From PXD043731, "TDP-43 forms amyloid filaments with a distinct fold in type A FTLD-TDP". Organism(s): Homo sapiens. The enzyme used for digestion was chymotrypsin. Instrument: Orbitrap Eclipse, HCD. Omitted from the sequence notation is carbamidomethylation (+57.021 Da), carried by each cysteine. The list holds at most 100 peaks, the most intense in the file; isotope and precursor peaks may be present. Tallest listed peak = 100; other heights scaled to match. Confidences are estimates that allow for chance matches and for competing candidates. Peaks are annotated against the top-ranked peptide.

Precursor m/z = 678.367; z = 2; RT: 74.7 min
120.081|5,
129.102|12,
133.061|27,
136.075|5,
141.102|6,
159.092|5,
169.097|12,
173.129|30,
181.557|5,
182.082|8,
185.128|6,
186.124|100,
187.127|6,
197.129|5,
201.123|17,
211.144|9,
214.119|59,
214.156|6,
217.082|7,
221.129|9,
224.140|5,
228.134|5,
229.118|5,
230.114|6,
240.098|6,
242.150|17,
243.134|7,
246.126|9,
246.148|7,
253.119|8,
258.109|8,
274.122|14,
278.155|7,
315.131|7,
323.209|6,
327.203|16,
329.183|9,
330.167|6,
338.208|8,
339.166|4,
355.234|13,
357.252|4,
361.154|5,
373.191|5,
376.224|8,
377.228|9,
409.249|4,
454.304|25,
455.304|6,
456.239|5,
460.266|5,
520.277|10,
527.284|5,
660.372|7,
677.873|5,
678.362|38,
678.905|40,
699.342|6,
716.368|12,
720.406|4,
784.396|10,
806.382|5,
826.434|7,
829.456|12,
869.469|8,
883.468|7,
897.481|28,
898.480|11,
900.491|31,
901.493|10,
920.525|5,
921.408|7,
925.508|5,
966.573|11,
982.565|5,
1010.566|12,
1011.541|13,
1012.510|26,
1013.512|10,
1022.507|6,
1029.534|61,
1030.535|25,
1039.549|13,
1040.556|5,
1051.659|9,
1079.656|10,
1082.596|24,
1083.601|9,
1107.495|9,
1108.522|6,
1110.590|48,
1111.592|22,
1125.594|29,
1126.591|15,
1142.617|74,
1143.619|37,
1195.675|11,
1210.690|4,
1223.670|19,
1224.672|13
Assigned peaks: 133.061: y1, 246.148: y2, 716.368: y6, 829.456: y7, 900.491: y8, 1029.534: y9, 1142.617: y10, 214.119: b2, 327.203: b3, 456.239: b4, 527.284: b5, 925.508: b8, 1039.549: b9, 520.277: b9(2+), 1110.590: b10, 1223.670: b11, 228.134: y2-H2O, 229.118: y2-NH3, 699.342: y6-NH3, 883.468: y8-NH3, 1012.510: y9-NH3, 1125.594: y10-NH3, 186.124: a2, 1082.596: a10, 1195.675: a11, 185.128: internal-AL, 243.134: internal-IE, 315.131: internal-ENA, 187.127: a2 13C, 901.493: y8 13C, 1013.512: y9-NH3 13C, 1030.535: y9 13C, 1040.556: b9 13C, 1083.601: a10 13C, 1111.592: b10 13C, 1126.591: y10-NH3 13C, 1143.619: y10 13C, 1224.672: b11 13C
Suggested sequence: NVIEALRENALN
Confidence in the match: 0.99
PTMs: none
Chemical formula: C57H98N18O20
Protein: Dystrobrevin alpha (DTNA, Q9Y4J8)
Residues: 57-68
Organism: Homo sapiens
Measured neutral mass: 1354.719 Da